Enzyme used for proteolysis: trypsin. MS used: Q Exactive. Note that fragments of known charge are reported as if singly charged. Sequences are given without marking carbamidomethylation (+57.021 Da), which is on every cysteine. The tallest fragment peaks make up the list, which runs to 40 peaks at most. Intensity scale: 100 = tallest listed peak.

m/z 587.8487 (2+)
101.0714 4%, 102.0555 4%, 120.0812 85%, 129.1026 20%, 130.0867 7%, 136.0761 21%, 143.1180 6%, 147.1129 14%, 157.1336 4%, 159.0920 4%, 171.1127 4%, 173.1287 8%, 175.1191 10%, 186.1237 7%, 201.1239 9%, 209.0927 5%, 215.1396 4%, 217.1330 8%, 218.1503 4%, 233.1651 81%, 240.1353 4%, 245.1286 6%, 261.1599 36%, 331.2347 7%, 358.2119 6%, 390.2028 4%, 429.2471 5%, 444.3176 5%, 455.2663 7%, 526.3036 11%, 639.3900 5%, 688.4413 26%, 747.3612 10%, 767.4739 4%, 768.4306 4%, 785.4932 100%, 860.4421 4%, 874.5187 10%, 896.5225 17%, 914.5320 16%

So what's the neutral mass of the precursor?
Result 1173.683 Da; calc: (m/z − 1.00728) × 2.

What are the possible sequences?
FLEPPFLALK
Confidence: confident, 98%

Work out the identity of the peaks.
147.1129 is y1, 331.2347 is y3, 444.3176 is y4, 688.4413 is y6, 785.4932 is y7, 914.5320 is y8, 261.1599 is b2, 390.2028 is b3, 129.1026 is y1-18, 130.0867 is y1-17, 896.5225 is y8-18, 233.1651 is a2, 217.1330 is int. PF-28, 245.1286 is int. PF, 358.2119 is int. PFL, 429.2471 is int. PFLA, 455.2663 is int. PPFL, 526.3036 is int. PPFLA, 639.3900 is int. PPFLAL, 102.0555 is imm. E, 120.0812 is imm. F